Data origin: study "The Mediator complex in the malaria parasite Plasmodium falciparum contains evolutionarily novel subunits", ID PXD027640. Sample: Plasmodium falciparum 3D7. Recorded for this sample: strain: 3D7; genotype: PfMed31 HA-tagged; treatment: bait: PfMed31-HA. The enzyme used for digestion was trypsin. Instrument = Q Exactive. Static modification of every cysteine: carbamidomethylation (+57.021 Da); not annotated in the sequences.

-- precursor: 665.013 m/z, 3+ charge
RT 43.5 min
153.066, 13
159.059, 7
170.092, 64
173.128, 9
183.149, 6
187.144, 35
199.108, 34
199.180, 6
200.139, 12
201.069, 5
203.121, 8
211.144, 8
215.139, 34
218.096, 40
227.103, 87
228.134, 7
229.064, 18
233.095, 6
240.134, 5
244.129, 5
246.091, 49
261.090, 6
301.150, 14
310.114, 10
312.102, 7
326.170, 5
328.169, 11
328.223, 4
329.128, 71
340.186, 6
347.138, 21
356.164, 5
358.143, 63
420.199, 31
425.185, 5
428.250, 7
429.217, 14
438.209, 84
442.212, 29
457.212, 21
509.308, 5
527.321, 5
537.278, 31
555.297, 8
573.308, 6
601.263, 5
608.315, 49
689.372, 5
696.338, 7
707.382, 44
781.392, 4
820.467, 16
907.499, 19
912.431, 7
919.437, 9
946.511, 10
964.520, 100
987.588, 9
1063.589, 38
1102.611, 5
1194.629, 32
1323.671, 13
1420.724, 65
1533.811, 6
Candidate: NMTIIPEMVGSIVAVHN[Ammonia-loss]GK - 0.70 / other - 0.30
Measured neutral mass: 1992.017 Da
Peak labels:
964.52,y10
227.10,int. PE
438.21,y4
329.13,b3-H2O
1420.72,y14
358.14,int. PEM
608.32,y6
246.09,b2
707.38,y7
218.10,a2
1063.59,y11
187.14,int. TI-CO
215.14,int. TI
199.11,int. PE-CO
1194.63,y12
537.28,y5
420.20,y4-H2O
442.21,b4-H2O
347.14,b3
457.21,int. PEMV
907.50,y9
229.06,b2-NH3
820.47,y8
301.15,y3
1323.67,y13
946.51,y10-H2O
555.30,b5-H2O
211.14,int. IP
912.43,b8-H2O
1533.81,y15
340.19,int. IPE
183.15,int. IP-CO
573.31,b5
233.10,int. MT
261.09,int. EM
601.26,int. PEMVGS
244.13,int. VGS
781.39,b7-H2O
328.22,int. TII